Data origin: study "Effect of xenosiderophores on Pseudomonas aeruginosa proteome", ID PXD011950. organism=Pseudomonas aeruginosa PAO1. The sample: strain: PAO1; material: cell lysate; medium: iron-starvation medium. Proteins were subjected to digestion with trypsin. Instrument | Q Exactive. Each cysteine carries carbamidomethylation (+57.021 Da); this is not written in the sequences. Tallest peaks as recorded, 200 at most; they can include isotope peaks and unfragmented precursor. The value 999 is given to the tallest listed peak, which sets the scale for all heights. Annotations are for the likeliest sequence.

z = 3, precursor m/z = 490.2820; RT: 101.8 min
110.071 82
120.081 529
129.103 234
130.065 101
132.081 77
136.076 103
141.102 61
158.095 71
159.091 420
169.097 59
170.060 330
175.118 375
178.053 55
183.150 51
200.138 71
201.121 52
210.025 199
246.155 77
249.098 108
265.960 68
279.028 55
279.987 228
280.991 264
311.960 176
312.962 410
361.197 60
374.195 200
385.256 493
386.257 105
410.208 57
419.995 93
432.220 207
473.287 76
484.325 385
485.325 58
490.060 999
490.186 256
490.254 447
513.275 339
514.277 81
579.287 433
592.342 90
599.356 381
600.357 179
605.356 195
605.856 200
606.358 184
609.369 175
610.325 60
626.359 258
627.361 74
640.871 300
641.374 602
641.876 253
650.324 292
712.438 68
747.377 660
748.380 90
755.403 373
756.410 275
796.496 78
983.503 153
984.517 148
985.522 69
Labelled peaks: 120.081 imm. F, 175.118 y(1)+, 246.155 y(2)+, 374.195 y(7)++, 432.220 y(4)+, 579.287 y(5)+, 592.342 b(6)-NH3+, 606.358 internal PLNLPA, 609.369 b(6)+, 650.324 y(6)+, 747.377 y(7)+, 748.380 y(7)+ iso1
Leading candidate: VKGPLNLPAFGEAR, probability 99%
Calculated monoisotopic mass: 1467.8198 Da; Mass error: +3.0 ppm; Intensity explained: 24%; Species: Pseudomonas aeruginosa
Further peaks fit a co-eluting peptide: LRQDLELDVPLR [z=3] - 385.256 y(3)+, 484.325 y(4)+, 513.275 b(4)+, 626.359 b(5)+, 712.438 y(6)+, 755.403 b(6)+